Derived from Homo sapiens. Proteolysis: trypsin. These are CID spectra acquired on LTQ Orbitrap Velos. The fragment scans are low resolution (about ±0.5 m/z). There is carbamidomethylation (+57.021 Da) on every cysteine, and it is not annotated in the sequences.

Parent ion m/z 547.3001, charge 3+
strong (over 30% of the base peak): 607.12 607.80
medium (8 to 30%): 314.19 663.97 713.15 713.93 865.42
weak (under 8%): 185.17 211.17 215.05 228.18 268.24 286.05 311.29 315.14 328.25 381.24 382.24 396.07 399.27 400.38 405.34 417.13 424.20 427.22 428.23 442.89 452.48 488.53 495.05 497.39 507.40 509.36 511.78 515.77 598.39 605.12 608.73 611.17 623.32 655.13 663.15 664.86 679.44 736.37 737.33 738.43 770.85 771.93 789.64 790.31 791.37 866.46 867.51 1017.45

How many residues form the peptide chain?
Residue count: 15.

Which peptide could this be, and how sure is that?
VDVIPVNLPGEHGQR(+10.01)
Posterior probability: 99%

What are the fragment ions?
b2	215.05
b3	314.19
y11^3	405.34
b4	427.22
b4 13C	428.23
y9^2	509.36
y11-H2O^2	598.39
y11^2	607.12
y12^2	663.97
y13^2	713.15
y14^2	770.85
y7	790.31
y7 13C	791.37

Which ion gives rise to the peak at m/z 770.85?
m/z 770.85 is labelled y14^2, which refers to the last 14 residues (DVIPVNLPGEHGQR), charge 2+.

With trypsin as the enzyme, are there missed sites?
No missed cleavages.

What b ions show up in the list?
b2, b3 and b4.

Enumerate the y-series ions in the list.
y7, y9, y11, y12, y13 and y14.